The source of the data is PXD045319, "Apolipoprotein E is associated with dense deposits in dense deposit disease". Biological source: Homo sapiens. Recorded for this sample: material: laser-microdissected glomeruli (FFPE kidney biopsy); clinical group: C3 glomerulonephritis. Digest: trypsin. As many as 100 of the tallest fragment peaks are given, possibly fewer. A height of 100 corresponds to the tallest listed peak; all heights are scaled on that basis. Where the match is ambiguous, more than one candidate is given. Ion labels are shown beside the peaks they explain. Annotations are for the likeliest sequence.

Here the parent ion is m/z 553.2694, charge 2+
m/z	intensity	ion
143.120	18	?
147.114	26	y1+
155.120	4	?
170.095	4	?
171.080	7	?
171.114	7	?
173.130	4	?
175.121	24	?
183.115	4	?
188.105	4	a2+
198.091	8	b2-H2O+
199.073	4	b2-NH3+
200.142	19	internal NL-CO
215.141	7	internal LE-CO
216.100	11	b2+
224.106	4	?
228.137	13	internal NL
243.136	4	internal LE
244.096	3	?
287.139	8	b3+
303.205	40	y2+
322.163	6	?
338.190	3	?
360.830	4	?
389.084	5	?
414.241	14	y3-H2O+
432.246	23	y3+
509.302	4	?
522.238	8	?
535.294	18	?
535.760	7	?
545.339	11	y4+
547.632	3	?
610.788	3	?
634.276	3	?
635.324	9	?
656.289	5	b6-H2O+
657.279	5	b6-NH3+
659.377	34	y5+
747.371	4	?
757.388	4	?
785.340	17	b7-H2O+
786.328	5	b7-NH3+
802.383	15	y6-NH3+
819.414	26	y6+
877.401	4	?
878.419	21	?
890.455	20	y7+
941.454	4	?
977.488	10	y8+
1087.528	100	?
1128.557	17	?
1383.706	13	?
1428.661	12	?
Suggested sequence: QSAC[+57.0215]NLEK[+27.9949]K
Confidence: 85%
Runners-up: something else [15%]
PTMs: carbamidomethylation on C4 and formylation on K8; Elemental formula: C44H76N14O17S; Protein's organism: Homo sapiens; Precursor neutral mass: 1104.524 Da; Order not fixed by the main ion series: none